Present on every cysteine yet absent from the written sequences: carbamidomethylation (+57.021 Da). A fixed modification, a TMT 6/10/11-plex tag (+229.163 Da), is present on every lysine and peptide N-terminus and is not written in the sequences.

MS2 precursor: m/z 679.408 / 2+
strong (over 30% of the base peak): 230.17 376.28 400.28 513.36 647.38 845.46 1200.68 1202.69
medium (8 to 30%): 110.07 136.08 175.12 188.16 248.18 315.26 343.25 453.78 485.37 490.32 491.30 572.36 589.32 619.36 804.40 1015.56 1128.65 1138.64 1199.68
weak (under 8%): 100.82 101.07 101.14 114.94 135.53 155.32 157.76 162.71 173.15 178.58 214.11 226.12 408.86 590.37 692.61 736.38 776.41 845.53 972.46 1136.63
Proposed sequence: LGLPEENK - 98%
Formula: C55[13C]8H106N12[15N]2O18
Theoretical neutral mass: 1356.8019 Da
Explained intensity: 46%
Bond coverage: 6 of 7
Source protein: Chloride channel CLIC-like protein 1 (CLCC1, A0ABI7ZH99)
Species: Felis catus
Order not shown by the fragments: P4-E5
Marked peaks:
intact tag 230.17
a1 315.26
b1 343.25
y1 376.28
b2 400.28
a3 485.37
y2 490.32
b3 513.36
y3 619.36
y5 845.46
y7 1015.56

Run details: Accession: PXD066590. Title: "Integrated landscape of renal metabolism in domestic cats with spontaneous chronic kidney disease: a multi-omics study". This sample is of Felis catus origin. Sample conditions: material: kidney cortex. The digest was prepared with trypsin. These spectra were measured on Orbitrap Fusion Lumos.